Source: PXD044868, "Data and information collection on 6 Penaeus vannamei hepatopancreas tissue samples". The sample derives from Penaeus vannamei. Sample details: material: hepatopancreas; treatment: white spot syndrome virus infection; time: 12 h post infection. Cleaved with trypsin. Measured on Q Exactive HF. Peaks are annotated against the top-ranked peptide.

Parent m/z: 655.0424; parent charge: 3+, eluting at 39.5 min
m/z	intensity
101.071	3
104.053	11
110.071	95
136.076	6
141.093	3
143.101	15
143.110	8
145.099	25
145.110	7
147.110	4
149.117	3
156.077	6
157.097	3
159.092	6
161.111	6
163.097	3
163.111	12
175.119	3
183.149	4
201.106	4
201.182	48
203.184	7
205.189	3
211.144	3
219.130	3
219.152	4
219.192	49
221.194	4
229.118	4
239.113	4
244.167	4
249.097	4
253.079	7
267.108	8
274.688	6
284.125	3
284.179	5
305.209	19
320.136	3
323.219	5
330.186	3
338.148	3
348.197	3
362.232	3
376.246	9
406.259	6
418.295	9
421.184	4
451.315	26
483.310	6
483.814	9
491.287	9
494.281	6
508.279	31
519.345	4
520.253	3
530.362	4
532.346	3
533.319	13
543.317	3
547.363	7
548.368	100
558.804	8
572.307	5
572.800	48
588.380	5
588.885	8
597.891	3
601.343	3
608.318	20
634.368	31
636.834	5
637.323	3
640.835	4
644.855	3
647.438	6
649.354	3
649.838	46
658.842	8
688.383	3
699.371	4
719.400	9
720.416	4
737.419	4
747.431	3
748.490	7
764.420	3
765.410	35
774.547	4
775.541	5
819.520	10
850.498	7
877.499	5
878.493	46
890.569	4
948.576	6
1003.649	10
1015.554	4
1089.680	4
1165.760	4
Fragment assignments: y1 451.315, y2 548.368, y2(2+) 274.688, y3 647.438, y4 748.490, y5 819.520, y7(2+) 543.317, b1 406.259, b2 519.345, b3 634.368, b4 765.410, b5 878.493, b6 1015.554, b6(2+) 508.279, b7(2+) 572.800, b8(2+) 608.318, b9(2+) 658.842, y2-H2O 530.362, b9-H2O(2+) 649.838, b10-H2O(2+) 699.371, a4 737.419, a5 850.498, int(LD) 229.118, int(HE-CO) 239.113, int(HE-H2O) 249.097, int(HE) 267.108, immonium M 104.053, immonium H 110.071, whole tag 305.209
Candidate: (itraq8)-TLDMLHEATVPK(itraq8) - 99%
Mods: an iTRAQ 8-plex tag on the N-terminus and an iTRAQ 8-plex tag on K12
Formula: C73[13C]14H147N21[15N]2O25S
Precursor error: -0.8 ppm
Share of listed intensity explained: 56%
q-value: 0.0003
From protein: Translational activator GCN1 (C7M84_016804, A0A423SM26)
Protein positions: 784-795
Species: Penaeus vannamei
Stretches of unproven order: none